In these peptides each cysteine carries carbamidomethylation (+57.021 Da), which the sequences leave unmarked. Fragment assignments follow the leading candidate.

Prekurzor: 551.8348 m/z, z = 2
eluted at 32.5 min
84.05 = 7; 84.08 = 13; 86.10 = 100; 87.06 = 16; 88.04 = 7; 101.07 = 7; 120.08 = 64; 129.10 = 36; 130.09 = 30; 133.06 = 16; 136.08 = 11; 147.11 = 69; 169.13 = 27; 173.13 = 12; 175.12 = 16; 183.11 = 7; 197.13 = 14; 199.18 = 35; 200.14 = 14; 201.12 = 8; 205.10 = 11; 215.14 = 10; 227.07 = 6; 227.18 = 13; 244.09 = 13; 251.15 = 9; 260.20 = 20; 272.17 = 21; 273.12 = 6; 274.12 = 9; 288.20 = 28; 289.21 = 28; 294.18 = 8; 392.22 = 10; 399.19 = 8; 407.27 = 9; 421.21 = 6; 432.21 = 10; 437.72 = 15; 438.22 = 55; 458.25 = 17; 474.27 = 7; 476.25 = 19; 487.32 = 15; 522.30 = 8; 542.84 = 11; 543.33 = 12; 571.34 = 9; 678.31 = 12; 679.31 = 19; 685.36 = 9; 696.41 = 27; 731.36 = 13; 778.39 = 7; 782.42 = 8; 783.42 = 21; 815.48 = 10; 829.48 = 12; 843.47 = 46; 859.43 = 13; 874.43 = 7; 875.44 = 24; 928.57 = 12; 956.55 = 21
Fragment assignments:
* 147.11 = y1
* 260.20 = y2
* 407.27 = y3
* 487.32 = y8²⁺
* 696.41 = b6
* 843.47 = b7
* 956.55 = b8
* 129.10 = y1-H2O
* 130.09 = y1-NH3
* 815.48 = a7
* 542.84 = precursor-H2O²⁺
* 543.33 = precursor-NH3²⁺
* 84.05 = Imm-E-H2O
* 84.08 = Imm-K-NH3
* 86.10 = Imm-L/I
* 120.08 = Imm-F
Peptide: ESRPLLFIK (confidence 90%)
Modifications: none | Elemental formula: C52H87N13O13 | Monoisotopic mass: 1101.6546 Da | Cleavages seen: 4 of 8 | Protein's organism: Psylliodes chrysocephalus | Neutral mass: 1101.655 Da | Order taken from the database: S2-L6

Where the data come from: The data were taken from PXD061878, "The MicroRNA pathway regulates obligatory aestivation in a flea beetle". Sample: Psylliodes chrysocephalus. Sample conditions: material: whole body, adult females (pool of 4). The protease here was trypsin. The peptide ions were fragmented by HCD; the mass spectrometer was Q Exactive.